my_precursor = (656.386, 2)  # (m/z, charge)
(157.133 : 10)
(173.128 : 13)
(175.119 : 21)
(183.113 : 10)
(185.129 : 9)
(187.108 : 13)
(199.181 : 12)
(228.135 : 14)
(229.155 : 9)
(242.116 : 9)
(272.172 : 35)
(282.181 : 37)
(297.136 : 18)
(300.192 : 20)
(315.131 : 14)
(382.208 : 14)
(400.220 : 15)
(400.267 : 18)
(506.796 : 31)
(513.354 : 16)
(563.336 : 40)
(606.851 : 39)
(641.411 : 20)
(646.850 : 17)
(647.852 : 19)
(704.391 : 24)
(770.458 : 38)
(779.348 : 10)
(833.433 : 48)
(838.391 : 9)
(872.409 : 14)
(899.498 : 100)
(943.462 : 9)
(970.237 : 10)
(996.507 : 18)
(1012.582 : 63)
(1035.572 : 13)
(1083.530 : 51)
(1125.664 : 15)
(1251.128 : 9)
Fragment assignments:
ion	m/z
y1	175.12
b2	187.11
y2	272.17
b3-H2O	282.18
b3	300.19
y3	400.27
y8²⁺	506.80
y4	513.35
y9²⁺	563.34
y10²⁺	606.85
y5	641.41
y6	770.46
y7	899.50
y8	1012.58
y9	1125.66
First choice: VSLLEEQIKPR
Match probability: 99%
Calculated monoisotopic mass: 1310.7558 Da; Share of listed intensity explained: 56%; Bonds covered: 10 of 10; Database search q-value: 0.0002; Observed mass: 1310.757 Da
Probable second peptide in the scan: LNSYESLELSR (2+), giving b2 228.14, y6 704.39, y7 833.43, y8 996.51, y9 1083.53

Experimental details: Sample organism: Arabidopsis thaliana. The peptides come from proteins digested with trypsin.